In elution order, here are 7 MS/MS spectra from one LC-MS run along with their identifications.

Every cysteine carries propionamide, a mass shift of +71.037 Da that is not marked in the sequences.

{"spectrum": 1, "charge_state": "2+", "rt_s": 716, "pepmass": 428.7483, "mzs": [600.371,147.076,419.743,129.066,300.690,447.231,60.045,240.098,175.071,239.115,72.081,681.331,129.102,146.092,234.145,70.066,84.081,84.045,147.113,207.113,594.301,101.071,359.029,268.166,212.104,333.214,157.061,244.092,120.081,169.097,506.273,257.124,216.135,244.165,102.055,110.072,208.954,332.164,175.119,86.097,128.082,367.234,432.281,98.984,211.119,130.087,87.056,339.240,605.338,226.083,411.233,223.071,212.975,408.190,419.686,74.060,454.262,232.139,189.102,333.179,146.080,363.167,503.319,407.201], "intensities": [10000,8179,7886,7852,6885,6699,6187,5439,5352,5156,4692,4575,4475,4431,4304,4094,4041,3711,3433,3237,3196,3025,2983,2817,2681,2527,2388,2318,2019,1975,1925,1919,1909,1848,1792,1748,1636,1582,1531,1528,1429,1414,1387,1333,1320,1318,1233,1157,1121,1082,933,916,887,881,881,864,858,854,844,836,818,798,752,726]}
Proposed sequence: QQPAVVSK (prob. 0.99)
Mods: none
From protein: Aminomethyltransferase, mitochondrial (AMT, P25285)
Protein positions: 378-385
Organism: Bos taurus
Order taken from the database: none
Fragment assignments: 147.113 y1+, 234.145 y2+, 333.214 y3+, 432.281 y4+, 503.319 y5+, 600.371 y6+, 300.690 y6++, 257.124 b2+, 129.102 y1-H2O+, 130.087 y1-NH3+, 216.135 y2-H2O+, 239.115 b2-H2O+, 240.098 b2-NH3+, 407.201 b4-H2O+, 408.190 b4-NH3+, 506.273 b5-H2O+, 605.338 b6-H2O+, 101.071 a1+, 419.743 p-H2O++, 268.166 int. PAV, 367.234 int. PAVV, 60.045 immonium S, 70.066 immonium P, 72.081 immonium V, 84.045 immonium Q-NH3, 84.081 immonium K-NH3

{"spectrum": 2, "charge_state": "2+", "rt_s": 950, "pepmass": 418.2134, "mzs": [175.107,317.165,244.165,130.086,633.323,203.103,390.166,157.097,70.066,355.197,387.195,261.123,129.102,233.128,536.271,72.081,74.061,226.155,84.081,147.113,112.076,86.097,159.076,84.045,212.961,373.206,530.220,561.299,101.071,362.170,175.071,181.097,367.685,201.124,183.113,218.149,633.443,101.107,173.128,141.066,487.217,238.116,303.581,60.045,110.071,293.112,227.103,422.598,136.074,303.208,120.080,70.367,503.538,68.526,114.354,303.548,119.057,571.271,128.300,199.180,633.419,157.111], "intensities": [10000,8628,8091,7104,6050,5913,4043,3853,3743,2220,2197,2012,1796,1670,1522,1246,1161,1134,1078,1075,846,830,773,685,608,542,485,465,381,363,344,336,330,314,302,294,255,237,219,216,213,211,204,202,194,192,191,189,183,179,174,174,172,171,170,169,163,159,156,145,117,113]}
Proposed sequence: TTPYEPK (prob. 0.99)
Mods: none
From protein: Dihydropyrimidine dehydrogenase [NADP(+)] (DPYD, Q28007)
Protein positions: 1008-1014
Organism: Bos taurus
Order taken from the database: none
Fragment assignments: 147.113 y1+, 244.165 y2+, 373.206 y3+, 536.271 y4+, 633.323 y5+, 317.165 y5++, 367.685 y6++, 203.103 b2+, 129.102 y1-H2O+, 130.086 y1-NH3+, 226.155 y2-H2O+, 355.197 y3-H2O+, 74.061 a1+, 175.107 a2+, 227.103 int. EP, 233.128 int. PY-CO, 261.123 int. PY, 293.112 int. YE, 362.170 int. TPY, 390.166 int. PYE, 487.217 int. PYEP, 70.066 immonium P, 84.045 immonium E-H2O, 84.081 immonium K-NH3, 101.107 immonium K, 136.074 immonium Y

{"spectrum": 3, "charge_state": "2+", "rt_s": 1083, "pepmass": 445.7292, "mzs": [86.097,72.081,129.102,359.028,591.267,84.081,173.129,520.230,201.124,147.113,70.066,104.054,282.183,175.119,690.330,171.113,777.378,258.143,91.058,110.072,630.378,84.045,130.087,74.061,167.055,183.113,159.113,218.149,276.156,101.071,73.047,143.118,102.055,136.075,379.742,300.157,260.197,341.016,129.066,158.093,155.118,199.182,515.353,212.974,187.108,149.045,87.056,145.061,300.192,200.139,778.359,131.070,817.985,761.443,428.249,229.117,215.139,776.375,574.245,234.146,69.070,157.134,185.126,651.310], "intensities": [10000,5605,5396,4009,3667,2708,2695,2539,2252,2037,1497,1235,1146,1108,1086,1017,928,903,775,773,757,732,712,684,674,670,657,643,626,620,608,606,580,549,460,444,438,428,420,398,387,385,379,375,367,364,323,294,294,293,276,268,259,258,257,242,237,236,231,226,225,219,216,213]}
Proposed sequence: LSVAGNCR (prob. 0.99)
Mods: only the fixed ones
From protein: NADH-ubiquinone oxidoreductase 75 kDa subunit, mitochondrial (NDUFS1, P15690)
Protein positions: 69-76
Organism: Bos taurus
Order taken from the database: L1-S2, N6-C7
Fragment assignments: 175.119 y1+, 520.230 y4+, 591.267 y5+, 690.330 y6+, 201.124 b2+, 300.192 b3+, 428.249 b5+, 158.093 y1-NH3+, 574.245 y5-NH3+, 183.113 b2-H2O+, 282.183 b3-H2O+, 173.129 a2+, 101.071 int. AG-CO, 129.066 int. AG, 143.118 int. VA-CO, 159.113 int. SV-CO, 171.113 int. VA, 187.108 int. SV, 258.143 int. SVA, 72.081 immonium V, 86.097 immonium L/I, 87.056 immonium N

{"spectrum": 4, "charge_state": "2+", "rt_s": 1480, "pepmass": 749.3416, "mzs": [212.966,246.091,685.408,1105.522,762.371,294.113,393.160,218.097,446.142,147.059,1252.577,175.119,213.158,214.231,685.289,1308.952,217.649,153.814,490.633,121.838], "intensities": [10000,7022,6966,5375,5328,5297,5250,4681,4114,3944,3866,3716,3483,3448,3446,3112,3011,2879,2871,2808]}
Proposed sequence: CAFSQQGSVQTDR (prob. 0.90)
Mods: only the fixed ones
Order taken from the database: C1-A2, S4-Q6, G7-D12
Fragment assignments: 175.119 y1+, 762.371 y7+, 1105.522 y10+, 1252.577 y11+, 246.091 b2+, 393.160 b3+, 147.059 a1+, 218.097 a2+

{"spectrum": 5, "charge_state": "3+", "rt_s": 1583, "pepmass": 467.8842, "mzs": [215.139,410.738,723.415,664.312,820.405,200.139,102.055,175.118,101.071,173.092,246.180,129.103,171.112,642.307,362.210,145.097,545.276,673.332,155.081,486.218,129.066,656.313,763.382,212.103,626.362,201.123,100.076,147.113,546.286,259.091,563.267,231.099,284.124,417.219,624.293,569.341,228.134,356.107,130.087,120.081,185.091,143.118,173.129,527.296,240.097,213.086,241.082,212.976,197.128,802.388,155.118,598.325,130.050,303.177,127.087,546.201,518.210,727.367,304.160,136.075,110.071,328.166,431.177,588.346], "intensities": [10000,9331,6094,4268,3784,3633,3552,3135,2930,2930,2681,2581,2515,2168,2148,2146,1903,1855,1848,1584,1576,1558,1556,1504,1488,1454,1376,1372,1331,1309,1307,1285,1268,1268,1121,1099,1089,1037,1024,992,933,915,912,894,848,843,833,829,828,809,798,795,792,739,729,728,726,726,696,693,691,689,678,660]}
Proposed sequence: ATEEDPKEAESPV (prob. 0.90)
Mods: none
From protein: Monocarboxylate transporter 1 (SLC16A1, Q3MHW6)
Protein positions: 489-501
Organism: Bos taurus
Order taken from the database: A1-T2, P6-A9, E10-S11, P12-V13
Fragment assignments: 215.139 y2+, 173.092 b2+, 431.177 b4+, 546.201 b5+, 486.218 b9++, 100.076 y1-H2O+, 197.128 y2-H2O+, 155.081 b2-H2O+, 284.124 b3-H2O+, 145.097 a2+, 518.210 a5+, 102.055 immonium E
Likely also present: LGVTSDDVK (2+), giving 147.113 y1+, 171.112 b2+, 246.180 y2+, 563.267 y5+, 664.312 y6+, 763.382 y7+, 820.405 y8+

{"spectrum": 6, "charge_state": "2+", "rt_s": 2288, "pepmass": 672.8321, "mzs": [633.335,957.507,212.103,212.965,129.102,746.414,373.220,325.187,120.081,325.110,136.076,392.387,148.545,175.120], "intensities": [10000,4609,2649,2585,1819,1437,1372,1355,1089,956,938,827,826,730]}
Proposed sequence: GDTNPNIPYPTR (prob. 0.90)
Mods: none
From protein: Carnitine O-palmitoyltransferase 1, muscle isoform (CPT1A, A0A3Q1M507)
Protein positions: 506-517
Organism: Bos taurus
Order taken from the database: G1-N4, P5-N6, P8-Y9, P10-T11
Fragment assignments: 175.120 y1+, 373.220 y3+, 633.335 y5+, 746.414 y6+, 957.507 y8+, 212.103 int. NP, 325.187 int. PNI, 136.076 immonium Y

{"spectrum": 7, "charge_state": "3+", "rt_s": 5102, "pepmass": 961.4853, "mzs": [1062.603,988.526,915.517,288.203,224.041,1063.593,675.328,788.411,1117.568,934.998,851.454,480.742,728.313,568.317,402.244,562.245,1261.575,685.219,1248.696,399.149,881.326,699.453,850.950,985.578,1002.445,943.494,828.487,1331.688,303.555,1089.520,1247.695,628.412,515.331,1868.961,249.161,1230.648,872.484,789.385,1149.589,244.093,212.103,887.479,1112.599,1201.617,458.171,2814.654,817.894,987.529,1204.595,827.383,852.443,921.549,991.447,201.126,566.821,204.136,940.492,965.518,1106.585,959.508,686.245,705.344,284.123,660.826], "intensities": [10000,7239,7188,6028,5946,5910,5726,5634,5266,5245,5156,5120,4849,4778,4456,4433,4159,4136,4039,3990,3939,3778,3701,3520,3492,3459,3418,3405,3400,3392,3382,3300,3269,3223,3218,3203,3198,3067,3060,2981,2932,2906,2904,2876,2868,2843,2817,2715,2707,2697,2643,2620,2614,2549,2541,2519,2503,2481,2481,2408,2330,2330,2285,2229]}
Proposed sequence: YLDDLNEGVYIQQTLETVLLNEDGK (prob. 0.90)
Mods: none
From protein: WASH complex subunit 5 (WASHC5, A0A3Q1MD22)
Protein positions: 112-136
Organism: Bos taurus
Order taken from the database: Y1-Y10, I11-Q13, N21-D23, G24-K25
Fragment assignments: 204.136 y2+, 562.245 y5+, 675.328 y6+, 788.411 y7+, 887.479 y8+, 988.526 y9+, 1117.568 y10+, 1230.648 y11+, 1331.688 y12+, 850.950 y15++, 1002.445 b9-NH3+, 249.161 a2+, 851.454 y15++ isotope

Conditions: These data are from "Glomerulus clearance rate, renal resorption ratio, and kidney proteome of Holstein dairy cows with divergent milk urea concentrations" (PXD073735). Source organism: Bos taurus. Conditions of this sample: strain: German Holstein; material: kidney cortex and medulla; medium: total mixed ration, 15% crude protein. Protease: trypsin. Acquired on Q Exactive HF.